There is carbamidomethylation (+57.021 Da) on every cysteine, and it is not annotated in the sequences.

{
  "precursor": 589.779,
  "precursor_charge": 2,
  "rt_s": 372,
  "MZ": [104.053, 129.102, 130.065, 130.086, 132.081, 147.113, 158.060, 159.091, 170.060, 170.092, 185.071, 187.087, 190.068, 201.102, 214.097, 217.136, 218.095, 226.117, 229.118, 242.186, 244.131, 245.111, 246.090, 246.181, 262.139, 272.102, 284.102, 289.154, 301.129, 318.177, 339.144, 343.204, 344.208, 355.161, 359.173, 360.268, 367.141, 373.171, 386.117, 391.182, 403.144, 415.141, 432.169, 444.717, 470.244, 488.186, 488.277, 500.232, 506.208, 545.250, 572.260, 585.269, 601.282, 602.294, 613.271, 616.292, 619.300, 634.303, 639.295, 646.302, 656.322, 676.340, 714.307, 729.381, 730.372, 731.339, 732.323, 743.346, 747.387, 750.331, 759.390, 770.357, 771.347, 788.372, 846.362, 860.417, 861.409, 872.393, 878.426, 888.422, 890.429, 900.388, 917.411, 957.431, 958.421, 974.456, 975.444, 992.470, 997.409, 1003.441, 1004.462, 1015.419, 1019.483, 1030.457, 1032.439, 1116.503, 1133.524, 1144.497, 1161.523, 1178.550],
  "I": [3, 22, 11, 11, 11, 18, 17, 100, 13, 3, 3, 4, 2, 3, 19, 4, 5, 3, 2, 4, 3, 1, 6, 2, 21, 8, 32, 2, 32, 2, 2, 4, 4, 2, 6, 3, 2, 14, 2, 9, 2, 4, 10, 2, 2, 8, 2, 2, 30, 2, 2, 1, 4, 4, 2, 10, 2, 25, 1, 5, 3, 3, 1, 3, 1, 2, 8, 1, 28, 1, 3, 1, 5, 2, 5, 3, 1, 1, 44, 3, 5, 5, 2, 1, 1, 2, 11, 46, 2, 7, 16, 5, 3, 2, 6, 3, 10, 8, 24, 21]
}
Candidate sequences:
* WNMLKDEDK, 0.99
Modified residues: none
Molecular formula: C51H79N13O17S
Calculated monoisotopic mass: 1177.5438 Da
Matched intensity: 66%
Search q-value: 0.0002
Annotation:
159.09	immonium W
992.47	y8
878.43	y7
284.10	b2-NH3
301.13	b2
506.21	y4
747.39	y6
634.30	y5
129.10	y1-H2O
262.14	y2
1178.55	parent
147.11	y1
373.17	y3-H2O
975.44	y8-NH3
130.09	y1-NH3
432.17	b3
616.29	y5-H2O
391.18	y3
1032.44	b8
246.09	internal NM
359.17	internal NML
1015.42	b8-NH3
771.35	b6-NH3
900.39	b7-NH3
218.10	internal NM-CO
415.14	b3-NH3
242.19	internal LK
244.13	y2-H2O
104.05	immonium M
729.38	y6-H2O
860.42	y7-H2O
656.32	b5-NH3
917.41	b7
788.37	b6
545.25	b4
974.46	y8-H2O
245.11	y2-NH3
770.36	b6-H2O

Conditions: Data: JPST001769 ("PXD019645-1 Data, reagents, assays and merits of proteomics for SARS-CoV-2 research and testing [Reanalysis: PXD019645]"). For digestion, trypsin was used. Acquired on Orbitrap Fusion Lumos.